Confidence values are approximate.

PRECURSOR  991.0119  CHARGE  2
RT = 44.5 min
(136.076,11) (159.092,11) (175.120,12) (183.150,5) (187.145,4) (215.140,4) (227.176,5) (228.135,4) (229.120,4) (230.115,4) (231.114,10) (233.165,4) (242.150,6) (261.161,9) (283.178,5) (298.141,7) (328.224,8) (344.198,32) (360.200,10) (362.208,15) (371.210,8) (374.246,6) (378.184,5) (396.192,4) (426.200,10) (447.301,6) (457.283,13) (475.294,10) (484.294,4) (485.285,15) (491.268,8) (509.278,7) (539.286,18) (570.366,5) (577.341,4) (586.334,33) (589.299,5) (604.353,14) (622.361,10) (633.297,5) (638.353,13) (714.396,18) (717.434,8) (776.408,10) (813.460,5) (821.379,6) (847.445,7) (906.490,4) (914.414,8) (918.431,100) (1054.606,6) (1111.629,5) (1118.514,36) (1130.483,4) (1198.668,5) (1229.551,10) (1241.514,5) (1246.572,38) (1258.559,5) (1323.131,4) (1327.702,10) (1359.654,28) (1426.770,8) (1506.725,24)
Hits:
1) FTLLFLQEAPSTGSEGQR - 0.99
Modifications: none
Calculated monoisotopic mass: 1979.9953 Da
Intensity explained: 62%
Bonds covered: 10 of 17
Organism: Homo sapiens
Residues the ladder does not order: F1-L3, E8-A9, S11-T12, G13-E15, G16-Q17
Peak identities: 918.431 (y9), 1246.572 (y12), 1118.514 (y11), 344.198 (b3-H2O), 1359.654 (y13), 1506.725 (y14), 362.208 (b3), 604.353 (b5-H2O), 457.283 (b4-H2O), 175.120 (y1), 426.200 (internal-QEAP), 622.361 (b5), 1229.551 (y12-NH3), 360.200 (y3), 475.294 (b4), 231.114 (b2-H2O), 261.161 (internal-LF), 717.434 (b6-H2O), 328.224 (internal-TLL), 298.141 (internal-EAP), 374.246 (internal-LLF), 821.379 (y8), 447.301 (a4), 242.150 (internal-LQ), 633.297 (y6), 227.176 (internal-LL), 215.140 (internal-TL), 187.145 (internal-TL-CO), 233.165 (internal-LF-CO)

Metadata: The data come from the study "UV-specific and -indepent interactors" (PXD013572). Organism(s): Homo sapiens. Recorded for this sample: strain: U2OS Flp-In/T-REx; material: cells, chromatin-enriched fraction; treatment: UV-C irradiation; dose: 20 J/m2; time: 1 h after UV; medium: DMEM with 10% fetal bovine serum. Protein cleavage by trypsin. Precursors were fragmented using HCD; instrument: Q Exactive.